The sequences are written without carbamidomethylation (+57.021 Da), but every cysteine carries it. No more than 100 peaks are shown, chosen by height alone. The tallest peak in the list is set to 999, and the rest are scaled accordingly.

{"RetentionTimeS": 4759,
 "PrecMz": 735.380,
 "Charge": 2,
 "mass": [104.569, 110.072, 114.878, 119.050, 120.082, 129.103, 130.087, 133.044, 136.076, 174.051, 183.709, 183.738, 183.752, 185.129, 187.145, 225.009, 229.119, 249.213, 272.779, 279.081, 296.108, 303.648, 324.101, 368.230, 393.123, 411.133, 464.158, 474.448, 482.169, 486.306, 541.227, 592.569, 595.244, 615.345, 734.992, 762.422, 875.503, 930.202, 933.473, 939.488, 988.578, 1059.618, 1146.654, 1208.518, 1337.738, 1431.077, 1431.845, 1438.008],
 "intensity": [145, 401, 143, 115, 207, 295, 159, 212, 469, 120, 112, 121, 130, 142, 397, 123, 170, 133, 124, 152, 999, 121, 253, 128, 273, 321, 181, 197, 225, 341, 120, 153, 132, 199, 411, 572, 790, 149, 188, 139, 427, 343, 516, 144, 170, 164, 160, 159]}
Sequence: CYSAIIFETPLR, 0.99
Elemental formula: C67H104N16O19S; Calculated mass: 1468.7384 Da; Backbone bonds with an ion: 7 of 11; Order not shown by the fragments: C1-Y2, T9-R12
Annotated peaks:
a2+: 296.108
y7+: 875.503
y6+: 762.422
y10+: 1146.654
immonium Y: 136.076
y8+: 988.578
y9+: 1059.618
y4+: 486.306
b3+: 411.133
b3-H2O+: 393.123
b2+: 324.101
b4+: 482.169
a1+: 133.044
immonium F: 120.082
y5+: 615.345
b4-H2O+: 464.158
int. AI: 185.129
b5+: 595.244
y3-NH3+: 368.230

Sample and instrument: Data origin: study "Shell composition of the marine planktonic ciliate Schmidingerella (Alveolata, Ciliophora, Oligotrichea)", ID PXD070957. Proteins were cut into peptides with trypsin. Which instrument and fragmentation? Q Exactive and HCD.